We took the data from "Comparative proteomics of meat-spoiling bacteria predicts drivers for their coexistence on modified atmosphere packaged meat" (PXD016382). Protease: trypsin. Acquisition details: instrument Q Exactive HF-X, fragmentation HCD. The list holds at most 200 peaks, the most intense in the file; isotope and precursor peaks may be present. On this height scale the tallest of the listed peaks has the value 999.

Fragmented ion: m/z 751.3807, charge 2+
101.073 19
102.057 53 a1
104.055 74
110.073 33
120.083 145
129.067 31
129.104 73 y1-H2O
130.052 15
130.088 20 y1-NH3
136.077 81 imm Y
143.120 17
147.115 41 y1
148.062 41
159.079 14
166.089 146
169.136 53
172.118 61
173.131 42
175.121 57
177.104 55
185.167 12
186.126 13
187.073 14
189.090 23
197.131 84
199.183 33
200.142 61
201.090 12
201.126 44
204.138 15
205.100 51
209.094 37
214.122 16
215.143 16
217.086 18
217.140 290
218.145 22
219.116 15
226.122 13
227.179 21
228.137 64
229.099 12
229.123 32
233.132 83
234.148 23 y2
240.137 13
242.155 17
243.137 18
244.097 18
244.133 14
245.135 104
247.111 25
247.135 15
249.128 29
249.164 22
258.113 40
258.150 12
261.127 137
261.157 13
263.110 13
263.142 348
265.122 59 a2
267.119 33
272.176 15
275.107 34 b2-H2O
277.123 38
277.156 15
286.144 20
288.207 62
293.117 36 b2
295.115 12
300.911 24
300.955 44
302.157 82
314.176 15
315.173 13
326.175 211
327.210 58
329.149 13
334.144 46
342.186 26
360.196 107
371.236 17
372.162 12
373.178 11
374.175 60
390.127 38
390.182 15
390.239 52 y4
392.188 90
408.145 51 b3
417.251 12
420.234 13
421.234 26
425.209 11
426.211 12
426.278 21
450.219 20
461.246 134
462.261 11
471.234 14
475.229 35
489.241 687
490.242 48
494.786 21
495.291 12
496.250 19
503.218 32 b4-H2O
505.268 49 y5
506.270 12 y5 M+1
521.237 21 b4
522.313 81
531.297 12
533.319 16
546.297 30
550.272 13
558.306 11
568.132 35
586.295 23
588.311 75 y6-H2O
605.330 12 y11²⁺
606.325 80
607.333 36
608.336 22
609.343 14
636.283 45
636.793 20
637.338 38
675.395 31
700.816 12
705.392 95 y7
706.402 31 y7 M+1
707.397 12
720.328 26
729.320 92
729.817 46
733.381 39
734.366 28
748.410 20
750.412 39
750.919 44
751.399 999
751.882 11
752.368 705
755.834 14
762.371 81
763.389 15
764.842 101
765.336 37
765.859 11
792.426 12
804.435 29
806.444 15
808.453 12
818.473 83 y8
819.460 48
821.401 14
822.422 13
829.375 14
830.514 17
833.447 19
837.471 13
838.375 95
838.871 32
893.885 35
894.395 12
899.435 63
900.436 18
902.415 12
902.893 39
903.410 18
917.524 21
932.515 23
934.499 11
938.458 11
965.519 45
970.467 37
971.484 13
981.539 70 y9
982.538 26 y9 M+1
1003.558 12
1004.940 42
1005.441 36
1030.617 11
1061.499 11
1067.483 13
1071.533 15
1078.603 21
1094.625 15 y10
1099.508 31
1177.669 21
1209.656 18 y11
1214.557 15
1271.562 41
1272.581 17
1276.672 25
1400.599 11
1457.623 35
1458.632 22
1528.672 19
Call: EYDLYIVTN(+0.98)GVSK 90%
Modifications: deamidation on N9 | Molecular formula: C68H104N14O24 | Monoisotopic mass: 1500.7348 Da | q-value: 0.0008 | Measured neutral mass: 1500.747 Da